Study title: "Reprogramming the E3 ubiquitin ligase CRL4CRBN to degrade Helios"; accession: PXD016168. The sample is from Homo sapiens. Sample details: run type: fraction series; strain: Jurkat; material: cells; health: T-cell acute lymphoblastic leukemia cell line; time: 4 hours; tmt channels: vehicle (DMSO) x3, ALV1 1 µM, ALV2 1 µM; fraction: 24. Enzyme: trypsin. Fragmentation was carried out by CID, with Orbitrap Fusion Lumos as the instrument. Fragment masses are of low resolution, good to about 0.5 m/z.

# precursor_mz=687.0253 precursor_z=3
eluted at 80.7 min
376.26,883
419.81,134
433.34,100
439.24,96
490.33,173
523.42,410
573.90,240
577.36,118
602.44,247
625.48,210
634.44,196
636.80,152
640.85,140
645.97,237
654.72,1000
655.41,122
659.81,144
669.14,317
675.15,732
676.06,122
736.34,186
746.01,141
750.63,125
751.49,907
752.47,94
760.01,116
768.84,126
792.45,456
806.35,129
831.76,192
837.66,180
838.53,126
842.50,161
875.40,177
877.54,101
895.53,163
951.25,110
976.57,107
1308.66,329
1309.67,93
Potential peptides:
1. (+229.16)-VQM(+15.99)TSPSSTGSPMFK(+229.16) [0.99]
Mods: a TMT 6/10/11-plex tag on the N-terminus, oxidation on M3 and a TMT 6/10/11-plex tag on K15; Elemental formula: C83[13C]8H149N19[15N]2O28S2; Mass error: +0.4 ppm; Intensity explained: 66%; Bond coverage: 7 of 14; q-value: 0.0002; Source protein: Nuclear pore complex protein Nup153 (NUP153, P49790); Residues: 512-526; Taxon: Homo sapiens
Labelled peaks:
376.26,883 y1
419.81,134 y5++
433.34,100 unknown
439.24,96 b2-H2O or y6-H2O++
490.33,173 unknown
523.42,410 y2
573.90,240 b9-H2O++
577.36,118 unknown
602.44,247 b10-H2O++
625.48,210 y10-H2O++
634.44,196 y10++
636.80,152 unknown
640.85,140 unknown
645.97,237 b11-H2O++
654.72,1000 b11++
655.41,122 unknown
659.81,144 unknown
669.14,317 unknown
675.15,732 unknown
676.06,122 unknown
736.34,186 unknown
746.01,141 unknown
750.63,125 unknown
751.49,907 y4
752.47,94 y4 isotope
760.01,116 b13-H2O++
768.84,126 b13++
792.45,456 b5
806.35,129 unknown
831.76,192 unknown
837.66,180 unknown
838.53,126 y5
842.50,161 b14++
875.40,177 unknown
877.54,101 y6-H2O
895.53,163 y6
951.25,110 unknown
976.57,107 b7
1308.66,329 b11
1309.67,93 b11 isotope